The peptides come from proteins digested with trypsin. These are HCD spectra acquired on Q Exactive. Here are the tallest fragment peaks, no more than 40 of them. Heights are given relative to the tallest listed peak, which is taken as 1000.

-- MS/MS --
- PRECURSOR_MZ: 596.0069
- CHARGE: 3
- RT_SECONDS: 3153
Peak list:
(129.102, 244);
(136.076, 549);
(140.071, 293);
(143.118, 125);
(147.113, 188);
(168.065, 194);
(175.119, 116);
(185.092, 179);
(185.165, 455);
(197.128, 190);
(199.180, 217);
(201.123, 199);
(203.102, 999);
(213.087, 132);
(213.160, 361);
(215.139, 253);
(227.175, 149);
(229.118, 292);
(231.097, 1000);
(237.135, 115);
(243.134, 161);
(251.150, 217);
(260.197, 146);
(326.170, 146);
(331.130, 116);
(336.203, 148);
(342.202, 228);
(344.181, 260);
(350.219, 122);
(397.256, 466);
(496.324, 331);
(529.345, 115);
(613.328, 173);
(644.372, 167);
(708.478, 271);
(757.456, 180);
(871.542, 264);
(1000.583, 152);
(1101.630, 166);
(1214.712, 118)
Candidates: {"TELVELTEYLVVHLK": "99%"}
Modified residues: none | Molecular formula: C83H136N18O25 | Theoretical neutral mass: 1784.9924 Da | Observed mass: 1784.999 Da | Stretches of unproven order: T1-E2, V4-E5, L10-V11
Peak assignments:
y1+	147.113
y2+	260.197
y3+	397.256
y4+	496.324
y6+	708.478
y7+	871.542
y8+	1000.583
y9+	1101.630
y10+	1214.712
b2+	231.097
b3+	344.181
y1-H2O+	129.102
b2-H2O+	213.087
b3-H2O+	326.170
a2+	203.102
internal-LV-CO	185.165
internal-LT-H2O	197.128
internal-VE-CO	201.123
internal-LV	213.160
internal-LT	215.139
internal-VE	229.118
internal-VH	237.135
internal-EL	243.134
internal-HL	251.150
internal-VVH	336.203
internal-ELV	342.202
internal-VHL	350.219
immonium Y	136.076